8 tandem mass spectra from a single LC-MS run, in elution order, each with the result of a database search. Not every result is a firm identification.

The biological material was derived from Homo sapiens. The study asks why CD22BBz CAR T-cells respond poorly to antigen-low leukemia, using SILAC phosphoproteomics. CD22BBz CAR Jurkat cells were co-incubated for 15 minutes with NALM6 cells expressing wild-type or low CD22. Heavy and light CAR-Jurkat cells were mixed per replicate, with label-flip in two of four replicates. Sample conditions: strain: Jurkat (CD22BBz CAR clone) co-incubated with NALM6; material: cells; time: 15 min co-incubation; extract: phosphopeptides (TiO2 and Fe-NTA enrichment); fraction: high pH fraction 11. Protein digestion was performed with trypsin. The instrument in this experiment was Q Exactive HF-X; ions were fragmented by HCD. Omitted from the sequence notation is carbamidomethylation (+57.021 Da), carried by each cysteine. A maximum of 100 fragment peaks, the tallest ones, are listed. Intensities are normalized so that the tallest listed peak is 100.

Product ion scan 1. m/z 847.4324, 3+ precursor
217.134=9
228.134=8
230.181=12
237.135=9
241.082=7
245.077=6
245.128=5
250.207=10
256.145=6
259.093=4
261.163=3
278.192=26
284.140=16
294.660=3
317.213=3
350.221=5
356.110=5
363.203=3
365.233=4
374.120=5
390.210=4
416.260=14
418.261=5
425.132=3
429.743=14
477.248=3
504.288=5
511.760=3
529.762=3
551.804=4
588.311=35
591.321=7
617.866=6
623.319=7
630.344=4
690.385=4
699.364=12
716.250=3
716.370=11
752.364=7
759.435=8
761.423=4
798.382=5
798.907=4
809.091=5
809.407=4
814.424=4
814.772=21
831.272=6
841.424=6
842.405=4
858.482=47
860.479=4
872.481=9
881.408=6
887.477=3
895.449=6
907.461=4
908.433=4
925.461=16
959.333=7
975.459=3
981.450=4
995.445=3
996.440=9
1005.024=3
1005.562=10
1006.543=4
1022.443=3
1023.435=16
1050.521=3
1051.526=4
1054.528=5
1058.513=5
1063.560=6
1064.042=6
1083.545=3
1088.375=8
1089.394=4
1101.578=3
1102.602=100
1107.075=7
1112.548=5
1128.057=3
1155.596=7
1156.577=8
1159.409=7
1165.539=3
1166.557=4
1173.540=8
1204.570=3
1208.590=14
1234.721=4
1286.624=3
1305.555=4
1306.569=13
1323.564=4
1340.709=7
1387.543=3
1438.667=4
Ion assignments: 217.134 is internal-PF-CO | 230.181 is b2 | 245.128 is internal-PF | 256.145 is internal-PW-CO | 261.163 is y2-NH3 | 278.192 is y2 | 284.140 is internal-PW | 317.213 is b3 | 390.210 is y3-NH3 | 416.260 is internal-PWK(+4) | 429.743 is y8²⁺ | 504.288 is y4 | 511.760 is b10-H3PO4²⁺ | 551.804 is y10²⁺ | 591.321 is y5 | 617.866 is y11²⁺ | 630.344 is b6 | 690.385 is y6 | 699.364 is b7-H3PO4 | 759.435 is y13²⁺ | 761.423 is y7 | 814.772 is precursor-H3PO4³⁺ | 841.424 is precursor-H2O³⁺ | 858.482 is y8 | 872.481 is y15²⁺ | 925.461 is b9-H3PO4 | 995.445 is a9 | 1023.435 is b9 | 1058.513 is b19-H2O²⁺ | 1063.560 is y19-H3PO4²⁺ | 1102.602 is y10 | 1107.075 is y20-H3PO4²⁺ | 1112.548 is y19²⁺ | 1155.596 is y21-H3PO4²⁺ | 1204.570 is y21²⁺ | 1208.590 is b11-H3PO4 | 1234.721 is y11 | 1306.569 is b11 | 1340.709 is b12-H3PO4
Call: K(+4)PSPSES(ph)PEPWK(+4)PFPAVSPEPR(+6)
Match confidence: probable
Not ruled out: none
Elemental formula: C107[13C]6H161[2H]8N28O36P; Precursor error: +2.3 ppm; Explained intensity: 58%; Protein: Chromosome alignment-maintaining phosphoprotein 1 (CHAMP1, Q96JM3); Residues: 280-301; Species: Homo sapiens

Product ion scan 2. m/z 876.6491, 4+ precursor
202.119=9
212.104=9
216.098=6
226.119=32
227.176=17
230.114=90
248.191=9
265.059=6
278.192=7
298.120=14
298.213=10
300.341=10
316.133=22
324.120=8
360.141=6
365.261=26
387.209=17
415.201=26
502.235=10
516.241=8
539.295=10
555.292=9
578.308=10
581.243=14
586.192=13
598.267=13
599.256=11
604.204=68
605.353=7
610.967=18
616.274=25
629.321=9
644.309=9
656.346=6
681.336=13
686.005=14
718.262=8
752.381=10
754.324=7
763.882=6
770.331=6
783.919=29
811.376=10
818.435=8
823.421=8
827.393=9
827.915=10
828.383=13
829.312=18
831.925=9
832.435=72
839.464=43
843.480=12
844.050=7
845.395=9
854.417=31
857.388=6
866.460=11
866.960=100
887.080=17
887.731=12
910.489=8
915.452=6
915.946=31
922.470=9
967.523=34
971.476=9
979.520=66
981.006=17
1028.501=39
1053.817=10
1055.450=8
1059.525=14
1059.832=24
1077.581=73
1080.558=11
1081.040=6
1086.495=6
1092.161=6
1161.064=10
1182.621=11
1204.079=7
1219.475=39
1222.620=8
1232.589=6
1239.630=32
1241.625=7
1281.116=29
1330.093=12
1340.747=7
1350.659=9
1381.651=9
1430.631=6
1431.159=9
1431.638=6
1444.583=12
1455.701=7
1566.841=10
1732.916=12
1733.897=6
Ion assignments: 202.119 is a2 | 212.104 is b2-H2O | 226.119 is internal-QP | 230.114 is b2 | 265.059 is internal-PS(ph) | 298.120 is internal-PSM-H2O | 316.133 is internal-PSM | 365.261 is y3 | 415.201 is internal-PSMV | 502.235 is internal-PSMVS | 539.295 is y9²⁺ | 604.204 is internal-PGSCSD | 605.353 is y10²⁺ | 610.967 is y15³⁺ | 616.274 is internal-PSMVSN | 644.309 is b6 | 686.005 is y17³⁺ | 783.919 is y13²⁺ | 818.435 is y14-H3PO4²⁺ | 843.480 is y7 | 845.395 is b8 | 866.960 is y15-H3PO4²⁺ | 887.080 is y23³⁺ | 915.946 is y15²⁺ | 971.476 is y16-NH3²⁺ | 979.520 is y17-H3PO4²⁺ | 1028.501 is y17²⁺ | 1077.581 is y9 | 1080.558 is y19-H3PO4²⁺ | 1086.495 is b11 | 1092.161 is y29³⁺ | 1204.079 is y21-H3PO4²⁺ | 1232.589 is y22-H3PO4²⁺ | 1281.116 is y23-H3PO4²⁺ | 1330.093 is y23²⁺ | 1340.747 is y11 | 1381.651 is y25-H3PO4²⁺ | 1430.631 is y25²⁺ | 1566.841 is y13 | 1732.916 is y15-H3PO4
Call: TQPSMVSNPGSCSDPQPS(ph)PEMK(+4)PHSYLDAIR(+6)
Match confidence: confident
Not ruled out: none
Elemental formula: C137[13C]6H222[2H]4N41O53PS3; Precursor error: +2.0 ppm; Explained intensity: 54%; Protein: E3 ubiquitin-protein ligase makorin-2 (MKRN2, Q9H000); Residues: 122-152; Species: Homo sapiens

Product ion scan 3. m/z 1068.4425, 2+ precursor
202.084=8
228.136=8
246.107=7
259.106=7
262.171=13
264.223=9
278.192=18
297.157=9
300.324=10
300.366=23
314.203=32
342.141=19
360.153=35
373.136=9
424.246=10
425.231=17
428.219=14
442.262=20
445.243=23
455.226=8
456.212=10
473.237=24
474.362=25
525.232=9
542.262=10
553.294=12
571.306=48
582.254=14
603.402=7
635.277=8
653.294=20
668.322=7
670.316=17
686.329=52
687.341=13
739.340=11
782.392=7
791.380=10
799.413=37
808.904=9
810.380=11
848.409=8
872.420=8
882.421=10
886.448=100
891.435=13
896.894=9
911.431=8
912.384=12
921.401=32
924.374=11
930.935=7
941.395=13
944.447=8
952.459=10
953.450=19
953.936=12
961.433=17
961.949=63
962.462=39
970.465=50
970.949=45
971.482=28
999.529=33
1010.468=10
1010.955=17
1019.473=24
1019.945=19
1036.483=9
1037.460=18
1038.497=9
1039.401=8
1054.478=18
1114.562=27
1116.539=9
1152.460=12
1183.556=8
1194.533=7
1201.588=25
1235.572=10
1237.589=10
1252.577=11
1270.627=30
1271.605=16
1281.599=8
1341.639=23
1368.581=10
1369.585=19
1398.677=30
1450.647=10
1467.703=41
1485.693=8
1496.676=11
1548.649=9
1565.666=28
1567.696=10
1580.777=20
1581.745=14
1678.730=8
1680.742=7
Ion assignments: 246.107 is b3 | 259.106 is internal-GSN | 314.203 is y2 | 342.141 is b4-H2O | 360.153 is b4 | 373.136 is internal-DEQ | 425.231 is y3-NH3 | 442.262 is y3 | 445.243 is a5 | 455.226 is b5-H2O | 456.212 is b5-NH3 | 473.237 is b5 | 542.262 is b6-H3PO4 | 553.294 is y4-H2O | 571.306 is y4 | 668.322 is y5-H2O | 670.316 is b8-H3PO4 | 686.329 is y5 | 782.392 is y6-NH3 | 799.413 is y6 | 886.448 is y7 | 896.894 is y16-H3PO4²⁺ | 999.529 is y8 | 1114.562 is y9 | 1152.460 is b12-H3PO4 | 1201.588 is y10 | 1270.627 is y11-H3PO4 | 1341.639 is y12-H3PO4 | 1368.581 is y11 | 1398.677 is y13-H3PO4 | 1565.666 is y14-H3PO4 | 1678.730 is y15-H3PO4
Call: TGSNIS(ph)GAS(ph)SDISLDEQYK(+4)
Match confidence: probable
Not ruled out: none
Elemental formula: C81H128[2H]4N22O41P2; Precursor error: +2.7 ppm; Explained intensity: 42%; Protein: Oxysterol-binding protein 1 (OSBP, P22059); Residues: 377-395; Species: Homo sapiens

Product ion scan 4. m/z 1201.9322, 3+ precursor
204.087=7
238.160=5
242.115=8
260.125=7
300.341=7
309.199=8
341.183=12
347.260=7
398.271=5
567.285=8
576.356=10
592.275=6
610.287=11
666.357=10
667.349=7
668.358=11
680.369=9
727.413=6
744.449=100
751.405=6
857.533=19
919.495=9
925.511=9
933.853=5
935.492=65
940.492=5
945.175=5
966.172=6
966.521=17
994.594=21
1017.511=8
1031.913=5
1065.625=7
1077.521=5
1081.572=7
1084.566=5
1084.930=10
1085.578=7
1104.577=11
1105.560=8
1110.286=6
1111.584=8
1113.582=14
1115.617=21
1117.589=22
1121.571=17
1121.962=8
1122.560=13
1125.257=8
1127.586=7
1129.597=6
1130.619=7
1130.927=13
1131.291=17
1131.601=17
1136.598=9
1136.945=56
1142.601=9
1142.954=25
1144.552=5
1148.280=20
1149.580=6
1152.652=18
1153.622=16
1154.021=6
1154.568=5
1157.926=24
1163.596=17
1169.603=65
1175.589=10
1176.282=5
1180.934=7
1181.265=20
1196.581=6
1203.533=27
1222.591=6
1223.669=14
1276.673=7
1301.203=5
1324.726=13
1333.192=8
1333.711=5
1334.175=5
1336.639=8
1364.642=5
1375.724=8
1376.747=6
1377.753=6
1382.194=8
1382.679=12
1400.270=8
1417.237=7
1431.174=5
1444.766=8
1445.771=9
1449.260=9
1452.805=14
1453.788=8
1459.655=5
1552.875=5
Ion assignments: 238.160 is y2 | 242.115 is internal-TAS-H2O | 260.125 is internal-TAS | 576.356 is y6 | 610.287 is b6-H3PO4 | 727.413 is y8-NH3 | 744.449 is y8 | 857.533 is y9 | 940.492 is y19²⁺ | 994.594 is y10 | 1065.625 is y11 | 1104.577 is y22-NH3²⁺ | 1152.652 is y12 | 1196.581 is y23²⁺ | 1324.726 is y14 | 1452.805 is y15 | 1459.655 is b12-NH3
Call: S(ph)SPQLDPLR(+6)K(+4)S(ph)PTM(ox)EQAVQTASAHLPAPAAVGR(+6)
Match confidence: possible
Not ruled out: SS(ph)PQLDPLR(+6)K(+4)S(ph)PTM(ox)EQAVQTASAHLPAPAAVGR(+6) (unlikely); S(ph)SPQLDPLR(+6)K(+4)SPT(ph)M(ox)EQAVQTASAHLPAPAAVGR(+6) (unlikely)
Protein: Protein LSM14 homolog A (LSM14A, Q8ND56); Residues: 182-214; Species: Homo sapiens

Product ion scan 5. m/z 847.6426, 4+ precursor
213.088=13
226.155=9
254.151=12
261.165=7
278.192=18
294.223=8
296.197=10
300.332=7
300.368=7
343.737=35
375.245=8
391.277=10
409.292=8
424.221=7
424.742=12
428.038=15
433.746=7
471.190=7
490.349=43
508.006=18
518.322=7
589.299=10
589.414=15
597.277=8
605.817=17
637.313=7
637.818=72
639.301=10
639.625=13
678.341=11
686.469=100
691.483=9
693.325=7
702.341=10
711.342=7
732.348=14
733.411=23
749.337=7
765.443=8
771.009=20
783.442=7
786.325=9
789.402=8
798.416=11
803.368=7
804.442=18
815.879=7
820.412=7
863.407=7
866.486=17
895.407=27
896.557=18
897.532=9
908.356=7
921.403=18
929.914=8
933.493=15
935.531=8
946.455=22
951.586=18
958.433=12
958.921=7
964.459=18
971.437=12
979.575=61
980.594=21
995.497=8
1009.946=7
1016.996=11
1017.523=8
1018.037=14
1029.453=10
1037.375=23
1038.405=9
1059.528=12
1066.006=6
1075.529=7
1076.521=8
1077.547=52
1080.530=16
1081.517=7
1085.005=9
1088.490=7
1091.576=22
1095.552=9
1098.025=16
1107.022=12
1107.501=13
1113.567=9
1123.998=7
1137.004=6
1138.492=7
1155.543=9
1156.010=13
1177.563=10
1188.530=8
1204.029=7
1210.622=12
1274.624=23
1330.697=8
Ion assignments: 254.151 is internal-PGV | 294.223 is y2 | 433.746 is b8-H3PO4²⁺ | 471.190 is internal-EPPM(ox) | 518.322 is y4 | 589.299 is y10²⁺ | 597.277 is y16³⁺ | 605.817 is y11-CH4SO²⁺ | 637.818 is y11²⁺ | 693.325 is y12-H2O²⁺ | 702.341 is y12²⁺ | 733.411 is y6 | 749.337 is b6-NH3 | 765.443 is b7-H3PO4 | 771.009 is y21³⁺ | 803.368 is y14²⁺ | 804.442 is y7 | 863.407 is b7 | 866.486 is b8-H3PO4 | 895.407 is y16²⁺ | 929.914 is y17-H3PO4²⁺ | 933.493 is y8 | 946.455 is b8-H2O | 964.459 is b8 | 979.575 is b9-H3PO4 | 1029.453 is y18²⁺ | 1059.528 is b9-H2O | 1077.547 is b9 | 1080.530 is y9 | 1107.022 is y21-H3PO4²⁺ | 1156.010 is y21²⁺ | 1177.563 is y10 | 1204.029 is y22-NH3²⁺ | 1274.624 is y11 | 1330.697 is b12
Call: T(ph)PPR(+6)DLPTIPGVTS(ph)PSSDEPPM(ox)EASQSHLR(+6)
Match confidence: probable
Not ruled out: T(ph)PPR(+6)DLPTIPGVT(ph)SPSSDEPPM(ox)EASQSHLR(+6) (unlikely)
Elemental formula: C124[13C]12H221N39O55P2S; Precursor error: +3.5 ppm; Explained intensity: 41%; Protein: Eukaryotic translation initiation factor 4E-binding protein 1 (EIF4EBP1, Q13541); Residues: 70-99; Species: Homo sapiens

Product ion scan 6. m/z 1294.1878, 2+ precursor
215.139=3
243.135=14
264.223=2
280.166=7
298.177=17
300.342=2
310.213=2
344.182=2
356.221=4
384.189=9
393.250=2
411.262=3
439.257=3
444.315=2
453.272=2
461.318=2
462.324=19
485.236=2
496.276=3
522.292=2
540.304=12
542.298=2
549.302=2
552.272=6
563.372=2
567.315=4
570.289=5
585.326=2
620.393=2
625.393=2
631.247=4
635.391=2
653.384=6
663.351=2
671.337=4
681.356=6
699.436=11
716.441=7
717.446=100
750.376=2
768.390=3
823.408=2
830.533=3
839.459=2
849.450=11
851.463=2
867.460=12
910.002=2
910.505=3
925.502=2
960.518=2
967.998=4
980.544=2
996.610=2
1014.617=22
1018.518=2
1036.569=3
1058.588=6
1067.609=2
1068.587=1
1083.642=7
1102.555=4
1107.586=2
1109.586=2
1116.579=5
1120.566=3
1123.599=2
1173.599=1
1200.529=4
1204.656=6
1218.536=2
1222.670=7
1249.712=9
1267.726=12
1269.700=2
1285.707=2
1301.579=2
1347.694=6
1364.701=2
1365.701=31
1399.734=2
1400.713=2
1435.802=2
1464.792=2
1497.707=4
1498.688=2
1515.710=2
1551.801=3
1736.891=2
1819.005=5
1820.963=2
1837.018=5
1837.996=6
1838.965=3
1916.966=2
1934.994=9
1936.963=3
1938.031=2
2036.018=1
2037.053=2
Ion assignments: 215.139 is a2 | 243.135 is b2 | 264.223 is y2 | 280.166 is internal-PVT-H2O | 298.177 is internal-PVT | 310.213 is internal-IPV | 356.221 is b3 | 384.189 is internal-PTGQ | 411.262 is internal-IPVT | 439.257 is internal-EIPV | 444.315 is y4-H2O | 453.272 is b4 | 462.324 is y4 | 496.276 is internal-PVTPT | 563.372 is y5 | 567.315 is internal-PGTPTL | 570.289 is internal-PTGQSV | 620.393 is y6 | 625.393 is a6 | 653.384 is b6 | 699.436 is y7-H2O | 717.446 is y7 | 830.533 is y8 | 967.998 is y19²⁺ | 996.610 is y10-H2O | 1014.617 is y10 | 1018.518 is y20²⁺ | 1036.569 is b10 | 1083.642 is y11-H3PO4 | 1116.579 is y22²⁺ | 1123.599 is b11 | 1204.656 is b12-H2O | 1222.670 is b12 | 1267.726 is y13-H3PO4 | 1347.694 is y13-H2O | 1365.701 is y13 | 1551.801 is y15 | 1736.891 is y17 | 1837.018 is y19-H3PO4 | 1916.966 is y19-H2O | 1934.994 is y19 | 2036.018 is y20
Call: IEIPVTPTGQSVPSS(ph)PSIPGTPTLK(+4)
Match confidence: probable
Not ruled out: none
Elemental formula: C112H184[2H]4N27O40P; Precursor error: +4.4 ppm; Explained intensity: 66%; Protein: mRNA (2'-O-methyladenosine-N(6)-)-methyltransferase (PCIF1, Q9H4Z3); Residues: 130-154; Species: Homo sapiens

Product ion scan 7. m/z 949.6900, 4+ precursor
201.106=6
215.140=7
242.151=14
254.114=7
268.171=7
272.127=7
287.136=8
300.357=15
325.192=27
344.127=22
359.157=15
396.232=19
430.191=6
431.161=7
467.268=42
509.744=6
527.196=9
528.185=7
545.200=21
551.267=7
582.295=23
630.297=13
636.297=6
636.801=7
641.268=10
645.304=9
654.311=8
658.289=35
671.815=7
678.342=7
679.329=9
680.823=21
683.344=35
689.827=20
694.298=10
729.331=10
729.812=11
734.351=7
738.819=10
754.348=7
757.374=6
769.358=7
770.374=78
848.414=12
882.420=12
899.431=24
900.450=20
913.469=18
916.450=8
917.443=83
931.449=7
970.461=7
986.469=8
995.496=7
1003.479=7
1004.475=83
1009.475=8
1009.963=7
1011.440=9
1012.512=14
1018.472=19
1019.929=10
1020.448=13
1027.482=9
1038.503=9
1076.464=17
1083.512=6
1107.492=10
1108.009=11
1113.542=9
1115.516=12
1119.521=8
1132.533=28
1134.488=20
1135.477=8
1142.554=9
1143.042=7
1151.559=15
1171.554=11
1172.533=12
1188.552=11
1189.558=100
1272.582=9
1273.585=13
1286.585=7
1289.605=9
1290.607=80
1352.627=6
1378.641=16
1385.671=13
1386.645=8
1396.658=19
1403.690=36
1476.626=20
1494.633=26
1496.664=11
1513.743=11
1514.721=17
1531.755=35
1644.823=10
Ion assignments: 215.140 is internal-LT | 242.151 is internal-IQ | 268.171 is y2 | 287.136 is internal-TGQ | 325.192 is y3 | 344.127 is internal-PMD | 359.157 is b4-H3PO4 | 396.232 is y4 | 430.191 is internal-DSNL | 431.161 is internal-PMDS | 467.268 is y5 | 545.200 is internal-PMDSN | 582.295 is y6 | 636.801 is y13-H2O²⁺ | 658.289 is internal-PMDSNL | 678.342 is internal-PNVHMV | 683.344 is y7 | 738.819 is b14-H2O²⁺ | 757.374 is y15-H2O²⁺ | 770.374 is y8 | 899.431 is y9-H2O | 917.443 is y9 | 986.469 is y10-H2O | 1004.475 is y10 | 1076.464 is b20²⁺ | 1115.516 is y11-NH3 | 1132.533 is y11 | 1142.554 is y22-H2O²⁺ | 1143.042 is y22-NH3²⁺ | 1151.559 is y22²⁺ | 1171.554 is y12-H2O | 1172.533 is y12-NH3 | 1189.558 is y12 | 1272.582 is y13-H2O | 1273.585 is y13-NH3 | 1290.607 is y13 | 1385.671 is y14-H2O | 1403.690 is y14 | 1476.626 is b14-H2O | 1494.633 is b14 | 1513.743 is y15-H2O | 1514.721 is y15-NH3 | 1531.755 is y15 | 1644.823 is y16
Call: STST(ph)PNVHMVSTTAPMDSNLIQLTGQSFSTDAAGSR(+6)
Match confidence: unlikely
Not ruled out: STSTPNVHMVS(ph)TTAPMDSNLIQLTGQSFSTDAAGSR(+6) (unlikely); STS(ph)TPNVHMVSTTAPMDSNLIQLTGQSFSTDAAGSR(+6) (unlikely); S(ph)TSTPNVHMVSTTAPMDSNLIQLTGQSFSTDAAGSR(+6) (unlikely)
Protein: Serine/threonine-protein kinase A-Raf (ARAF, P10398); Residues: 212-247; Species: Homo sapiens

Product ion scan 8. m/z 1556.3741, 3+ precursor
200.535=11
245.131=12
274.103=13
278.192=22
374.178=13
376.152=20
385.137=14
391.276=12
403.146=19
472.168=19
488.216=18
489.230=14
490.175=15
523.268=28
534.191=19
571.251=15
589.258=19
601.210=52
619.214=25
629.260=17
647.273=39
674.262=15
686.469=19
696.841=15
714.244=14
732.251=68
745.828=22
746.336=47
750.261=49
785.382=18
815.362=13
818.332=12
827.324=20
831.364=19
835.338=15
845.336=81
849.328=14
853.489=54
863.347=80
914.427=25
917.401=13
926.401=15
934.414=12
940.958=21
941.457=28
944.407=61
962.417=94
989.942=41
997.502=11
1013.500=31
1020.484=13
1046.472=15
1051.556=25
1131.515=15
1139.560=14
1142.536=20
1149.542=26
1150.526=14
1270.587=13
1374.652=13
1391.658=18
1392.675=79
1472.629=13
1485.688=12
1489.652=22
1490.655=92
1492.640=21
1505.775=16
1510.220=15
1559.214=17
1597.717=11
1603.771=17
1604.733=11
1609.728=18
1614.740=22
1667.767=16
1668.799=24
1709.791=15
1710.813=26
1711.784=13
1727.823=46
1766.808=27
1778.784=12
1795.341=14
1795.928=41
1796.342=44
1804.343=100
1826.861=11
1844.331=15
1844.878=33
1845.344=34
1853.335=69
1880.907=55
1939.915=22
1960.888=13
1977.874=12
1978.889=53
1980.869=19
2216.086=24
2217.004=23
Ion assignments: 245.131 is internal-ML | 274.103 is internal-ESG | 374.178 is internal-EML | 376.152 is internal-PDY | 403.146 is internal-ESGE | 472.168 is b5-H2O | 488.216 is internal-PFQD | 489.230 is internal-LPDY | 490.175 is b5 | 523.268 is y4 | 589.258 is internal-PFQDT | 601.210 is b6-H2O | 619.214 is b6 | 696.841 is y12-H3PO4²⁺ | 732.251 is b7-H2O | 745.828 is y12²⁺ | 750.261 is b7 | 845.336 is b8-H2O | 853.489 is y7 | 863.347 is b8 | 934.414 is a9 | 940.958 is y16-H3PO4²⁺ | 941.457 is y16-H3PO4²⁺+i | 944.407 is b9-H2O | 962.417 is b9 | 989.942 is y16²⁺ | 997.502 is y17-H3PO4²⁺ | 1020.484 is y8 | 1046.472 is y17²⁺ | 1051.556 is y9-H3PO4 | 1131.515 is y9-H2O | 1149.542 is y9 | 1392.675 is y12-H3PO4 | 1472.629 is y12-H2O | 1490.655 is y12 | 1505.775 is y13-H3PO4 | 1510.220 is y26-H3PO4²⁺ | 1559.214 is y26²⁺ | 1609.728 is y27²⁺ | 1668.799 is y14-H3PO4 | 1766.808 is y14 | 1804.343 is y31-H3PO4²⁺ | 1844.331 is y31-H2O²⁺ | 1853.335 is y31²⁺ | 1880.907 is y16-H3PO4 | 1960.888 is y16-H2O | 1978.889 is y16 | 2217.004 is y38-H2O²⁺
Call: SESGEEMLVPFQDTPVEVEQNTELPDYLPEDES(ph)PTK(+4)EQDK(+4)
Match confidence: probable
Not ruled out: none
Elemental formula: C196H293[2H]8N46O81PS; Precursor error: +4.2 ppm; Explained intensity: 61%; Protein: Armadillo repeat-containing protein 1 (ARMC1, Q9NVT9); Residues: 214-253; Species: Homo sapiens